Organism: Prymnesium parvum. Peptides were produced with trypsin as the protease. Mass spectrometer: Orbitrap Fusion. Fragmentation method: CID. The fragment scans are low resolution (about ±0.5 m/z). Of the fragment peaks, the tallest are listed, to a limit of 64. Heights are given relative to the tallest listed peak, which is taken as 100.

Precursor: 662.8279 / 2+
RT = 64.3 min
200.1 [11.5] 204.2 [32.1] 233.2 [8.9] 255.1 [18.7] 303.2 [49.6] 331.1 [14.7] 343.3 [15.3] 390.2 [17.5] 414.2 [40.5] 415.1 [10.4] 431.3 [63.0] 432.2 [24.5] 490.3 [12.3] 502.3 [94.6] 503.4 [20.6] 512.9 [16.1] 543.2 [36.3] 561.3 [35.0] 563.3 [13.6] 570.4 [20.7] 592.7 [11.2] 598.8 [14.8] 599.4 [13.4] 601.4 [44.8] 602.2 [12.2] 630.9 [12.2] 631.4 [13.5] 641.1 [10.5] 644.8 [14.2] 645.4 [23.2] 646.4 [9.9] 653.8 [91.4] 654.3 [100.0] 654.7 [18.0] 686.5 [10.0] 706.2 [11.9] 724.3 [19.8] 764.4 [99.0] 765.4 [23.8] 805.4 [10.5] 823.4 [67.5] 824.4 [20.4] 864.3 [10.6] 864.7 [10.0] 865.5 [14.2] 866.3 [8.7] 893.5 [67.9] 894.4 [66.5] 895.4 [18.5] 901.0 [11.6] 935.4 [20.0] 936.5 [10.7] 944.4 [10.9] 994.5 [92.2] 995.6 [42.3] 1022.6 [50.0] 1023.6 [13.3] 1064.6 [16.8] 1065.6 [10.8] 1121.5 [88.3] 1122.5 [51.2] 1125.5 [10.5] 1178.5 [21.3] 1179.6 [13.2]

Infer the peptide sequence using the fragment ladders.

Taking the precursor at m/z 662.8279 with its charge of 2+, we get a neutral mass of 1323.641 Da.

From a start of water plus a proton (19.018), the y ions read from the C-terminal end:
y2 204.2: +185.2 = a mass that would fit A + N, or G + K/Q
y3 303.2: +99.0 = V
y4 431.3: +128.1 = K/Q
y5 502.3: +71.0 = A
y6 601.4: +99.1 = V
y7 764.4: +163.0 = Y
y8 893.5: +129.1 = E
y9 994.5: +101.0 = T
y10 1125.5: +131.0 = M
Intact peptide (MH+) less the final y ion: 199.1 = a mass that would fit A + K/Q

The b-ion series, read from the N-terminus, with a start of 1.007 (one proton):
b ion 200.1: +199.1 = a mass that would fit A + K/Q
b ion 331.1: +131.0 = M
b ion 432.2: +101.1 = T
b ion 561.3: +129.1 = E
b ion 724.3: +163.0 = Y
b ion 823.4: +99.1 = V
b ion 1022.6: +199.2 = a mass that would fit A + K/Q
b ion 1121.5: +98.9 = V
b ion 1178.5: +57.0 = G
Step from the last b ion to MH+ less water: 128.1 = K/Q

These steps get as far as <199.1>MTEYVA(K/Q)VG(K/Q), leaving the gaps open.

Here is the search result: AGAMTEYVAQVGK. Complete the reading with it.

AGA accounts for the 199.1 gap (calc. 199.096).
Whole peptide: calculated 1323.649 Da, measured 1323.641.

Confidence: 0.99
Peak annotations: 654.3 [p-H2O++]; 764.4 [y7]; 502.3 [y5]; 994.5 [y9]; 1121.5 [b11]; 893.5 [y8]; 823.4 [b8]; 431.3 [y4]; 1122.5 [b11 isotope]; 1022.6 [b10]; 303.2 [y3]; 601.4 [y6]; 995.6 [y9 isotope]; 414.2 [b5-H2O]; 543.2 [b6-H2O]; 561.3 [b6]; 204.2 [y2]; 432.2 [b5]; 765.4 [y7 isotope]; 1178.5 [b12]; 503.4 [y5 isotope]; 824.4 [b8 isotope]; 724.3 [b7]; 598.8 [y11++]; 331.1 [b4]; 563.3 [y10++]; 1023.6 [b10 isotope]; 1179.6 [b12 isotope]; 602.2 [y6 isotope]; 706.2 [b7-H2O]; 200.1 [b3]; 805.4 [b8-H2O]; 1125.5 [y10]; 415.1 [b5-H2O isotope]